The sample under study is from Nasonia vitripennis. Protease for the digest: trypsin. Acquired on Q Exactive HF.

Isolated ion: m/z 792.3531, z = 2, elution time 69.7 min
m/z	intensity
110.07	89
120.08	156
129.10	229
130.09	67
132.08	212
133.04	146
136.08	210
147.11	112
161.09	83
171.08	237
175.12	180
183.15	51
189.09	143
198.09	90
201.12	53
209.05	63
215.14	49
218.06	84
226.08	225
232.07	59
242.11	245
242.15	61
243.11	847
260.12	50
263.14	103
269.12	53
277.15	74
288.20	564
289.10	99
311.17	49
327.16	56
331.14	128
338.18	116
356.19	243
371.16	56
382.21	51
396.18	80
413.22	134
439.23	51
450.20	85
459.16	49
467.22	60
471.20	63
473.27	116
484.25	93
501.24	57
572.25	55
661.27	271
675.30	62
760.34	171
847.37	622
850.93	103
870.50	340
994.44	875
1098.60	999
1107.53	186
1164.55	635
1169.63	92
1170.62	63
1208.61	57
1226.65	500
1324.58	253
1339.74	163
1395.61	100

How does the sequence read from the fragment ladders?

At charge 2+, a precursor m/z of 792.3531 gives a neutral mass of 1582.692 Da.

The y ladder begins at 19.018 (water plus a proton) and is read from the C-terminus:
y1 175.12: +156.10 = R
y2 338.18: +163.06 = Y
y3 501.24: +163.06 = Y
y4 661.27: +160.03 = C(+57.02)
y5 760.34: +99.07 = V
y6 847.37: +87.03 = S
y7 994.44: +147.07 = F
y8 1107.53: +113.09 = L/I
y9 1164.55: +57.02 = G
y10 1324.58: +160.03 = C(+57.02)
y11 1395.61: +71.03 = A
Beyond the last y ion, up to the whole peptide (MH+): 188.09 = a gap, perhaps S + T

Reading from the N-terminal end, the b series starts at a proton (1.007):
b2 189.09: +188.08 = a gap, perhaps S + T
b3 260.12: +71.03 = A

Together the steps give {188.08}AC(cam)GLFSVC(cam)YYR, with each open stretch written as its mass. Each L may be isoleucine.

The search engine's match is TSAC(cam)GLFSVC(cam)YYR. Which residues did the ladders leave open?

Gap 188.08 -> TS (188.080)
Whole peptide: calculated 1582.691 Da, measured 1582.692.

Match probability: 99%
Annotation:
mz,ion
994.44,y7
1164.55,y9
847.37,y6
661.27,y4
1324.58,y10
242.11,b3-H2O
171.08,b2-H2O
136.08,immonium Y
1107.53,y8
175.12,y1
760.34,y5
120.08,immonium F
133.04,immonium C(cam)
189.09,b2
331.14,int C(cam)GL
338.18,y2
1395.61,y11
289.10,int AC(cam)G
218.06,int C(cam)G
161.09,a2
232.07,int AC(cam)
501.24,y3
572.25,b6-H2O
260.12,b3
459.16,b5-H2O